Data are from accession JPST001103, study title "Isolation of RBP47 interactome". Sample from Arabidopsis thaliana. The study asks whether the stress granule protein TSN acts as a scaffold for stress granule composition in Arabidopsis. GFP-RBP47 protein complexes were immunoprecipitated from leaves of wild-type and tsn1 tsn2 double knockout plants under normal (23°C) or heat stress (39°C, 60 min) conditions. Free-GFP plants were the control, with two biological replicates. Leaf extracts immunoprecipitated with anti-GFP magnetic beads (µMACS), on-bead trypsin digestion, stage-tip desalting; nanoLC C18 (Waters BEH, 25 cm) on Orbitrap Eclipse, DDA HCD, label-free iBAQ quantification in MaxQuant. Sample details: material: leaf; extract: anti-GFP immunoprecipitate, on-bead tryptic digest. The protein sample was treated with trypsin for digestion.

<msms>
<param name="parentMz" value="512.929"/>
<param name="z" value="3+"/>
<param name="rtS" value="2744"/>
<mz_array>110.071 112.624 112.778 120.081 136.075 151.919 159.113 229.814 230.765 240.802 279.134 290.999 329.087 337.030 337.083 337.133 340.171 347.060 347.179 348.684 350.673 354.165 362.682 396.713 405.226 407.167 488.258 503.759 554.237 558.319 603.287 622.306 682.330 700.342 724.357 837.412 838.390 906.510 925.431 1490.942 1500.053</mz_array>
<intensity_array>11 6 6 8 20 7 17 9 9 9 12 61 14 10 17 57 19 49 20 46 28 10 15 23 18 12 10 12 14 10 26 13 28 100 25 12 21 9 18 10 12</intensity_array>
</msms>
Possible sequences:
#1 MKHNNVIPN(deam)GHFK (fairly confident)
Modified residues: deamidation on N9 | Theoretical neutral mass: 1535.7667 Da | Cleavages seen: 5 of 12 | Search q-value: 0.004 | Order not fixed by the main ion series: M1-V6, G10-H11, F12-K13
Matched peaks: 700.342: y6, 350.673: y6++, 603.287: y5, 724.357: b6, 362.682: b6++, 554.237: internal-PN(deam)GHF, 622.306: b11++, 407.167: internal-PN(deam)GH, 110.071: imm H, 488.258: y4, 354.165: b6-NH3++, 120.081: imm F